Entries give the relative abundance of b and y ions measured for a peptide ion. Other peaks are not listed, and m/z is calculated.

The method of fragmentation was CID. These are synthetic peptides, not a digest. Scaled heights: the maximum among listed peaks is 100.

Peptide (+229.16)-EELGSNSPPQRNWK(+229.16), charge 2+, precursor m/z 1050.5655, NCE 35
- (359.2128 12) = b1
- (376.2757 12) = y1
- (488.2554 34) = b2
- (562.3550 15) = y2
- (577.8352 6) = y7 2+
- (601.3395 18) = b3
- (621.3513 3) = y8 2+
- (658.3609 15) = b4
- (676.3979 19) = y3
- (678.3727 5) = y9 2+
- (712.8702 8) = b11 2+
- (721.8887 6) = y10 2+
- (745.3929 13) = b5
- (750.3995 9) = y11 2+
- (769.8917 8) = b12 2+
- (806.9415 49) = y12 2+
- (832.4991 13) = y4
- (859.4359 43) = b6
- (862.9313 27) = b13 2+
- (871.4628 73) = y13 2+
- (946.4679 59) = b7
- (960.5577 5) = y5
- (1057.6105 7) = y6
- (1140.5735 1) = b9
- (1154.6632 100) = y7
- (1241.6952 32) = y8
- (1268.6320 7) = b10
- (1355.7382 12) = y9
- (1424.7332 10) = b11
- (1442.7701 11) = y10
- (1499.7916 24) = y11
- (1538.7760 9) = b12
- (1612.8757 19) = y12
- (1724.8553 11) = b13
- (1741.9183 11) = y13

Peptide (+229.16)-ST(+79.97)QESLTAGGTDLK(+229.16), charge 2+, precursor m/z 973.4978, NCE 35
- (317.2022 8) = b1
- (376.2757 24) = y1
- (489.3598 60) = y2
- (498.2162 8) = b2
- (604.3867 6) = y3
- (626.2748 5) = b3
- (705.4344 5) = y4
- (724.8933 11) = y12 2+
- (755.3174 24) = b4
- (762.4559 13) = y5
- (815.4003 2) = y13 2+
- (819.4774 37) = y6
- (842.3494 8) = b5
- (890.5145 24) = y7
- (955.4335 100) = b6
- (991.5621 24) = y8
- (1104.6462 15) = y9
- (1127.5183 5) = b8
- (1184.5398 5) = b9
- (1191.6782 31) = y10
- (1241.5613 2) = b10
- (1320.7208 15) = y11
- (1342.6089 8) = b11
- (1448.7794 31) = y12
- (1457.6359 23) = b12
- (1570.7200 8) = b13

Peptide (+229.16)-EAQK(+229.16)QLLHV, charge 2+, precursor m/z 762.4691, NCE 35
- (255.1452 7) = y2
- (359.2128 6) = b1
- (368.2292 2) = y3
- (430.2499 7) = b2
- (458.2868 3) = b4 2+
- (481.3133 2) = y4
- (522.3161 9) = b5 2+
- (558.3085 6) = b3
- (578.8582 30) = b6 2+
- (583.3664 3) = y8 2+
- (609.3719 2) = y5
- (635.4002 79) = b7 2+
- (703.9296 100) = b8 2+
- (915.5664 2) = b4
- (966.6298 1) = y6
- (1043.6250 4) = b5
- (1094.6884 2) = y7
- (1156.7090 8) = b6
- (1165.7255 5) = y8
- (1269.7931 20) = b7

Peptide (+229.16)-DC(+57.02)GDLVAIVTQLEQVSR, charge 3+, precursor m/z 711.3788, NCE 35
- (245.1426 6) = y4 2+
- (262.1510 42) = y2
- (309.6639 3) = y5 2+
- (345.1971 6) = b1
- (361.2194 26) = y3
- (430.2352 3) = y7 2+
- (480.7591 48) = y8 2+
- (489.2780 71) = y4
- (505.2278 35) = b2
- (530.2933 23) = y9 2+
- (562.2493 13) = b3
- (586.8353 77) = y10 2+
- (618.3206 100) = y5
- (622.3539 68) = y11 2+
- (671.8881 77) = y12 2+
- (677.2762 52) = b4
- (728.4301 6) = y13 2+
- (731.4046 42) = y6
- (790.3603 16) = b5
- (814.4543 26) = y15 2+
- (859.4632 23) = y7
- (889.4287 32) = b6
- (894.4697 10) = y16 2+
- (960.4658 71) = b7
- (1059.5793 16) = y9
- (1073.5498 35) = b8
- (1172.6183 23) = b9
- (1273.6660 3) = b10

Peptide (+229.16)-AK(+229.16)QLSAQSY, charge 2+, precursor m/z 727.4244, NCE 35
- (269.1132 1) = y2
- (301.2073 1) = b1
- (450.3076 13) = b4 2+
- (493.8236 21) = b5 2+
- (529.3422 24) = b6 2+
- (593.3714 100) = b7 2+
- (636.8875 40) = b8 2+
- (658.4652 4) = b2
- (786.5238 5) = b3
- (899.6078 7) = b4
- (986.6399 6) = b5
- (1057.6770 9) = b6
- (1153.6415 3) = y8
- (1185.7356 2) = b7

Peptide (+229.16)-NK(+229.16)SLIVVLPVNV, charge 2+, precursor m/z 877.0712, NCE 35
- (428.2504 20) = y4
- (541.3344 9) = y5
- (557.3734 26) = b6 2+
- (606.9077 76) = b7 2+
- (640.4028 2) = y6
- (663.4497 100) = b8 2+
- (711.9761 7) = b9 2+
- (739.4713 1) = y7
- (761.5103 19) = b10 2+
- (788.5031 1) = b3
- (818.5317 29) = b11 2+
- (901.5871 2) = b4
- (1014.6712 8) = b5
- (1113.7396 12) = b6
- (1212.8080 22) = b7
- (1325.8921 56) = b8

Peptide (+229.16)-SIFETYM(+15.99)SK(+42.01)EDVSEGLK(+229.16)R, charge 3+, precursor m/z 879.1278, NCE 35
- (317.2022 7) = b1
- (323.2341 1) = y3 2+
- (351.7448 32) = y4 2+
- (416.2661 5) = y5 2+
- (430.2863 14) = b2
- (459.7821 7) = y6 2+
- (509.3163 100) = y7 2+
- (532.3768 6) = y2
- (566.8298 22) = y8 2+
- (577.3547 10) = b3
- (631.3511 5) = y9 2+
- (645.4609 3) = y3
- (687.8443 4) = b9 2+
- (702.4824 12) = y4
- (706.3973 19) = b4
- (716.4039 13) = y10 2+
- (752.3656 6) = b10 2+
- (759.9199 16) = y11 2+
- (807.4450 15) = b5
- (809.8790 7) = b11 2+
- (831.5250 12) = y5
- (833.4376 11) = y12 2+
- (902.9293 7) = b13 2+
- (914.9692 4) = y13 2+
- (918.5570 14) = y6
- (965.4931 21) = y14 2+
- (967.4506 2) = b14 2+
- (970.5083 10) = b6
- (995.9613 5) = b15 2+
- (1017.6254 12) = y7
- (1030.0144 6) = y15 2+
- (1052.5033 4) = b16 2+
- (1103.5486 20) = y16 2+
- (1117.5437 9) = b7
- (1132.6523 8) = y8
- (1160.0906 5) = y17 2+
- (1204.5757 22) = b8
- (1231.1323 38) = b17 2+
- (1261.6949 5) = y9
- (1374.6813 2) = b9
- (1431.8004 2) = y10
- (1503.7239 3) = b10
- (1518.8325 2) = y11
- (1618.7509 11) = b11
- (1933.8938 2) = b14

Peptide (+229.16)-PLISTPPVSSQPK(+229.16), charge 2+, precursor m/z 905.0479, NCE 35
- (376.2757 17) = y1
- (440.3070 22) = b2
- (473.3285 47) = y2
- (486.2898 1) = y7 2+
- (534.8162 4) = y8 2+
- (553.3911 31) = b3
- (585.3400 3) = y9 2+
- (601.3871 5) = y3
- (628.8560 3) = y10 2+
- (640.4232 26) = b4
- (685.3981 5) = y11 2+
- (688.4191 12) = y4
- (741.4708 48) = b5
- (775.4511 18) = y5
- (838.5236 7) = b6
- (874.5195 24) = y6
- (935.5764 4) = b7
- (971.5723 12) = y7
- (1034.6448 9) = b8
- (1068.6251 100) = y8
- (1121.6768 12) = b9
- (1169.6727 18) = y9
- (1208.7089 4) = b10
- (1256.7048 29) = y10
- (1336.7673 17) = b11
- (1369.7888 9) = y11
- (1433.8202 2) = b12
- (1482.8729 2) = y12

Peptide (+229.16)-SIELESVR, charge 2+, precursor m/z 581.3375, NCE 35
- (175.1190 15) = y1
- (245.6346 1) = y4 2+
- (274.1874 5) = y2
- (317.2022 17) = b1
- (361.2194 80) = y3
- (430.2863 14) = b2
- (490.2620 6) = y4
- (559.3289 82) = b3
- (603.3461 60) = y5
- (672.4130 31) = b4
- (732.3887 15) = y6
- (801.4556 100) = b5
- (845.4727 20) = y7
- (888.4876 39) = b6
- (987.5560 20) = b7